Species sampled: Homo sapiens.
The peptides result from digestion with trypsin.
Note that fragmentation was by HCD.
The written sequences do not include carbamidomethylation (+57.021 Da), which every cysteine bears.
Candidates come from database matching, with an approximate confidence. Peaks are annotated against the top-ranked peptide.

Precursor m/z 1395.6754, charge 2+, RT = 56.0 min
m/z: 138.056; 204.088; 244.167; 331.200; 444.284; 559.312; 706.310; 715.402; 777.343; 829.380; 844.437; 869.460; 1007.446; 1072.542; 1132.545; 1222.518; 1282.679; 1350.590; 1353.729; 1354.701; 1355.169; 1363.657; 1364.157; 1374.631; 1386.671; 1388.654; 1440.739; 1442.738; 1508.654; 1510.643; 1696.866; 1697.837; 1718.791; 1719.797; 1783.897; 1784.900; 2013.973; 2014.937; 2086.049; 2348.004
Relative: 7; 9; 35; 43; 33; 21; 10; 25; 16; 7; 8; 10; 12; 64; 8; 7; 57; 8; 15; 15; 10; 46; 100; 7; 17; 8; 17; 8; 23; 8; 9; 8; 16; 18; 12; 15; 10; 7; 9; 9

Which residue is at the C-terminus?
Lysine, symbol K.

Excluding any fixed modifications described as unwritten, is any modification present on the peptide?
Reportable modification: yes; oxidation on M5.

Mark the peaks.
y2 at 244.167, y3 at 331.200, y4 at 444.284, y5 at 559.312, b6 at 706.310, y7 at 715.402, b7 at 777.343, y8 at 844.437, b9 at 1007.446, y10 at 1072.542, b12 at 1222.518, y12 at 1282.679, b13 at 1350.590, y13 at 1353.729, prec-H2O++ at 1386.671, y14 at 1440.739, b15 at 1508.654, y17 at 1696.866, b17 at 1718.791, b17 iso1 at 1719.797, y18 at 1783.897, y18 iso1 at 1784.900, y20 at 2013.973

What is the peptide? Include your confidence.
TAEEM[Oxidation]KATESGAQSAPLPMEGVDISPK [firm, 99%]

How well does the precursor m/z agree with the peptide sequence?
Referenced to the computed m/z of 1395.6622, the error is +9.4 ppm.

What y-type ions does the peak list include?
y2, y3, y4, y5, y7, y8, y10, y12, y13, y14, y17, y18 and y20.

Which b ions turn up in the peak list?
b6, b7, b9, b12, b13, b15 and b17.

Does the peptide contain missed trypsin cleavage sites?
1, C-terminal to K6.